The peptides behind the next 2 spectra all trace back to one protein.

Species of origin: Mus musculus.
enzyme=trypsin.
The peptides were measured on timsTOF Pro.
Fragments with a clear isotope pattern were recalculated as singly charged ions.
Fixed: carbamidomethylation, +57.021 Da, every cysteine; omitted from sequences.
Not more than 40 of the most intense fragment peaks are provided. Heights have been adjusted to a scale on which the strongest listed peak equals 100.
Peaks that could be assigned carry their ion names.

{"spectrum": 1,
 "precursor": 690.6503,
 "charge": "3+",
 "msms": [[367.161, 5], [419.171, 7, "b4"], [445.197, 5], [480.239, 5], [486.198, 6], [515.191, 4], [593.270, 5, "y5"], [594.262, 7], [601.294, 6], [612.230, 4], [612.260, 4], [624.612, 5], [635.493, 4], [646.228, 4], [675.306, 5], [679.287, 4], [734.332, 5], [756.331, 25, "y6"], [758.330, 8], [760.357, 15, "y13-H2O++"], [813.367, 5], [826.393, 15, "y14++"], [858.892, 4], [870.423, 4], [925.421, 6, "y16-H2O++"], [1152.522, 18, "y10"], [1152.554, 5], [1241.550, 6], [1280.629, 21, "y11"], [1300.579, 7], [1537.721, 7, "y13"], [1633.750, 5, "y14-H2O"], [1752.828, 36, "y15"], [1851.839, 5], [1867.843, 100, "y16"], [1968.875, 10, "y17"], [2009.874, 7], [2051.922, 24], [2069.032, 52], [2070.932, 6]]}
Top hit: TTDTNEQKPGELYDTAMR
P(correct): 99%

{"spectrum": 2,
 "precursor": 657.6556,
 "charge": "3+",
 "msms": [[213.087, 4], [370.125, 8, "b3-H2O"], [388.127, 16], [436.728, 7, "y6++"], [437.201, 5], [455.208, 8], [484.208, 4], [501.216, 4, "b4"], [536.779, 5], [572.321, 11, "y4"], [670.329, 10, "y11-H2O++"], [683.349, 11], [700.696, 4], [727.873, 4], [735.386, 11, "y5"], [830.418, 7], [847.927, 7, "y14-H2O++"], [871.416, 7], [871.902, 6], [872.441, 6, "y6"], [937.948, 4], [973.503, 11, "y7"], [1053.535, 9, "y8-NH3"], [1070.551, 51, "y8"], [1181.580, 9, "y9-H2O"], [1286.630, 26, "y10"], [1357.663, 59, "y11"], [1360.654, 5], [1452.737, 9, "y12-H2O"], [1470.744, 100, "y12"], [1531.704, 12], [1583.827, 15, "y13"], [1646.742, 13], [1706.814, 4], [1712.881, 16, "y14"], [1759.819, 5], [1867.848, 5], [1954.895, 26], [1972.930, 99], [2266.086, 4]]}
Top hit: EEEILASEPTHYFIHR
P(correct): 99%

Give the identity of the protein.
Fibrous sheath-interacting protein 2 (Fsip2, A2ARZ3).